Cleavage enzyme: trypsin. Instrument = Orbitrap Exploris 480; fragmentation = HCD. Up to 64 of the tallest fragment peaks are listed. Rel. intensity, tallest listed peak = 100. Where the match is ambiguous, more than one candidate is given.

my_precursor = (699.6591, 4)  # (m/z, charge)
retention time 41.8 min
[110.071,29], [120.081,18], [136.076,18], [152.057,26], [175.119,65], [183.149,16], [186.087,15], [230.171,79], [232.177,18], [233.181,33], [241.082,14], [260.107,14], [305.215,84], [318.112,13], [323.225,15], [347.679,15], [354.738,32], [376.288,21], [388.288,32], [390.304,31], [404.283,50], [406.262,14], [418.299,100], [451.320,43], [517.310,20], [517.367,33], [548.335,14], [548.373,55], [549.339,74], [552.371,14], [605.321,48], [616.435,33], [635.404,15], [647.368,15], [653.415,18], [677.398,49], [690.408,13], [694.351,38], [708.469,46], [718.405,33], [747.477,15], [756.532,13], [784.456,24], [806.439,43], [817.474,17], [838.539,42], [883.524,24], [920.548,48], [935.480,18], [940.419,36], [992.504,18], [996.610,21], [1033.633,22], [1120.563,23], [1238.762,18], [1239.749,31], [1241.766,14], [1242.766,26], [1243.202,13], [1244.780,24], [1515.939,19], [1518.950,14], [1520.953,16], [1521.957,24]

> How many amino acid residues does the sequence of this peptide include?
Peptide length = 16 residues.

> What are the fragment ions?
175.119: y1+, 305.215: intact tag, 354.738: y3++, 390.304: a1+, 418.299: b1+, 549.339: b2+, 677.398: b3+, 708.469: y3+, 756.532: internal PLK[+304.2071]L, 806.439: b4+, 838.539: y9++, 920.548: y5+, 935.480: b5+, 992.504: b6+, 1033.633: y6+, 1120.563: b7+

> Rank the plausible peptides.
[+304.2071]-IMQEEGQPLK[+304.2071]LPDTK[+304.2071]R
Estimated confidence: 99%